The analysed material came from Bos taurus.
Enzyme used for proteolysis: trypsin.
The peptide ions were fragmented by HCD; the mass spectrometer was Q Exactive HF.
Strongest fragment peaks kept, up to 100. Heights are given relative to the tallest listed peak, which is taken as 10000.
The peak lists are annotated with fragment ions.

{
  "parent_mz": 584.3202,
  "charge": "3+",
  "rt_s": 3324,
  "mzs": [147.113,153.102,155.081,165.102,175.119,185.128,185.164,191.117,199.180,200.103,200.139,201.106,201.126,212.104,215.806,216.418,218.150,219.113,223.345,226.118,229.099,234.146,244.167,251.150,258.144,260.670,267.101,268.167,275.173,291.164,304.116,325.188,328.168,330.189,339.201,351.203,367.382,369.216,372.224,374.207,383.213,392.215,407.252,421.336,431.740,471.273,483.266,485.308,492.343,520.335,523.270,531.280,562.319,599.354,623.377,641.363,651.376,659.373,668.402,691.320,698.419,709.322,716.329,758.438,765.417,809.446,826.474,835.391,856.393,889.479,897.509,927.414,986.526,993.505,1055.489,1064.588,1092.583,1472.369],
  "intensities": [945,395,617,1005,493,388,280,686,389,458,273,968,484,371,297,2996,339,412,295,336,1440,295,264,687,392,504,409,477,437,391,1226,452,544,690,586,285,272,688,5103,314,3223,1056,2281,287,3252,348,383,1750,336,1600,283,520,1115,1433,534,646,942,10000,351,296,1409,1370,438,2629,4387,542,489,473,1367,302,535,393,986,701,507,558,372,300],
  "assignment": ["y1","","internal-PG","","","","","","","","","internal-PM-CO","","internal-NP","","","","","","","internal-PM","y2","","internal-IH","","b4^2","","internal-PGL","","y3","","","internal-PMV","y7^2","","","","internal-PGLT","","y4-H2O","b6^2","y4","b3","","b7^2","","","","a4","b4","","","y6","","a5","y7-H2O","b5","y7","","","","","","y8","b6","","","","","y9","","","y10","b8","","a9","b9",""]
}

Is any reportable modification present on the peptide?
None to report.

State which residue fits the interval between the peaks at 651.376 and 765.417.
Subtraction gives 114.041, which matches the residue mass of asparagine (N) (114.043).

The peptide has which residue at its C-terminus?
K, lysine.

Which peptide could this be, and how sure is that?
1) RIHLMNPMVPGLTGSK | 99%

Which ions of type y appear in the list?
y1, y2, y3, y4, y6, y7, y8, y9 and y10.